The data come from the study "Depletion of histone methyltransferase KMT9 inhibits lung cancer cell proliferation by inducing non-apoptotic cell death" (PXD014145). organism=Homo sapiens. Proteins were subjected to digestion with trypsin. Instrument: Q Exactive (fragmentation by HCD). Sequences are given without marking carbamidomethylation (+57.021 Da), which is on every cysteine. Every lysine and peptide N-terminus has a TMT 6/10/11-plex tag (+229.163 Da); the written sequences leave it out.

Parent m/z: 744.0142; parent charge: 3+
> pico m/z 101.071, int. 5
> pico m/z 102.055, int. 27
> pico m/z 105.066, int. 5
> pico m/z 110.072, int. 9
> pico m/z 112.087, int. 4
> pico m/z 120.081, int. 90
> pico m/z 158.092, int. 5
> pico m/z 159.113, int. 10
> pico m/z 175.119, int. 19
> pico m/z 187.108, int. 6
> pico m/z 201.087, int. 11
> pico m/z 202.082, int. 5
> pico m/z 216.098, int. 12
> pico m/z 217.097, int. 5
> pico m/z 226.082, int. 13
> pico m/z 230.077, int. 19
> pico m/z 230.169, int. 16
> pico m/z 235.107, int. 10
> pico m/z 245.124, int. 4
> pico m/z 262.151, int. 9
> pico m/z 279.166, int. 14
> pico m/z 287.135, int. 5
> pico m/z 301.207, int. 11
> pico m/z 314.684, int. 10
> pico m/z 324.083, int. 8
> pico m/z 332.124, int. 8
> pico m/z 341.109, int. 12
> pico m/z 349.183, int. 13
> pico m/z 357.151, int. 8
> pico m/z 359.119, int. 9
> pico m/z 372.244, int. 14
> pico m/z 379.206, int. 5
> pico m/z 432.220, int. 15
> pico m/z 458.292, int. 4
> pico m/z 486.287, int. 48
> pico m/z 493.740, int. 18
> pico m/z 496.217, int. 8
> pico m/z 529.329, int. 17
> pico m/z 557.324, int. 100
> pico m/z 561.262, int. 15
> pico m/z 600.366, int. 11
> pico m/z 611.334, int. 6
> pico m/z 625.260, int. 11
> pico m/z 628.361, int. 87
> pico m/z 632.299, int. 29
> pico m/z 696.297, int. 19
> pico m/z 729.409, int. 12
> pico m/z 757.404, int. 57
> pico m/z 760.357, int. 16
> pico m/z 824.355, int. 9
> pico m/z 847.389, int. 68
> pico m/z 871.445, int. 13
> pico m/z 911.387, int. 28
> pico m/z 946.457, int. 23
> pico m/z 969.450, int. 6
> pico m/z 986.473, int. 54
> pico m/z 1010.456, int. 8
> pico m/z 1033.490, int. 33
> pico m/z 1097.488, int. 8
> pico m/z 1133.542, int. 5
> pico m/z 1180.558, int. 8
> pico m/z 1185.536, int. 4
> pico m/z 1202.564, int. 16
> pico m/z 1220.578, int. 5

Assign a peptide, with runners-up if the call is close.
AANAAENDFSVSQAEM(+15.99)SSR
Match confidence: firm

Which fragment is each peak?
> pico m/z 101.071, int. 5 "imm. Q"
> pico m/z 102.055, int. 27 "imm. E"
> pico m/z 105.066, int. 5 "?"
> pico m/z 110.072, int. 9 "?"
> pico m/z 112.087, int. 4 "imm. R-NH3"
> pico m/z 120.081, int. 90 "imm. F"
> pico m/z 158.092, int. 5 "y1-NH3"
> pico m/z 159.113, int. 10 "SV-CO internal"
> pico m/z 175.119, int. 19 "y1"
> pico m/z 187.108, int. 6 "SV internal"
> pico m/z 201.087, int. 11 "AE internal"
> pico m/z 202.082, int. 5 "ND-CO internal"
> pico m/z 216.098, int. 12 "SQ internal"
> pico m/z 217.097, int. 5 "FS-H2O internal"
> pico m/z 226.082, int. 13 "?"
> pico m/z 230.077, int. 19 "ND internal"
> pico m/z 230.169, int. 16 "intact tag"
> pico m/z 235.107, int. 10 "FS internal"
> pico m/z 245.124, int. 4 "y2-NH3"
> pico m/z 262.151, int. 9 "y2"
> pico m/z 279.166, int. 14 "?"
> pico m/z 287.135, int. 5 "SQA internal"
> pico m/z 301.207, int. 11 "b1"
> pico m/z 314.684, int. 10 "?"
> pico m/z 324.083, int. 8 "?"
> pico m/z 332.124, int. 8 "?"
> pico m/z 341.109, int. 12 "END-H2O internal"
> pico m/z 349.183, int. 13 "y3"
> pico m/z 357.151, int. 8 "?"
> pico m/z 359.119, int. 9 "END internal"
> pico m/z 372.244, int. 14 "b2"
> pico m/z 379.206, int. 5 "?"
> pico m/z 432.220, int. 15 "y4-CH4SO"
> pico m/z 458.292, int. 4 "a3"
> pico m/z 486.287, int. 48 "b3"
> pico m/z 493.740, int. 18 "?"
> pico m/z 496.217, int. 8 "y4"
> pico m/z 529.329, int. 17 "a4"
> pico m/z 557.324, int. 100 "b4"
> pico m/z 561.262, int. 15 "y5-CH4SO"
> pico m/z 600.366, int. 11 "a5"
> pico m/z 611.334, int. 6 "b5-NH3"
> pico m/z 625.260, int. 11 "y5"
> pico m/z 628.361, int. 87 "b5"
> pico m/z 632.299, int. 29 "y6-CH4SO"
> pico m/z 696.297, int. 19 "y6"
> pico m/z 729.409, int. 12 "a6"
> pico m/z 757.404, int. 57 "b6"
> pico m/z 760.357, int. 16 "y7-CH4SO"
> pico m/z 824.355, int. 9 "y7"
> pico m/z 847.389, int. 68 "y8-CH4SO"
> pico m/z 871.445, int. 13 "b7"
> pico m/z 911.387, int. 28 "y8"
> pico m/z 946.457, int. 23 "y9-CH4SO"
> pico m/z 969.450, int. 6 "b8-NH3"
> pico m/z 986.473, int. 54 "b8"
> pico m/z 1010.456, int. 8 "y9"
> pico m/z 1033.490, int. 33 "y10-CH4SO"
> pico m/z 1097.488, int. 8 "y10"
> pico m/z 1133.542, int. 5 "b9"
> pico m/z 1180.558, int. 8 "y11-CH4SO"
> pico m/z 1185.536, int. 4 "?"
> pico m/z 1202.564, int. 16 "b10-H2O"
> pico m/z 1220.578, int. 5 "b10"

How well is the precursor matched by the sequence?
Calculated m/z 744.0130 implies an error of +1.7 ppm.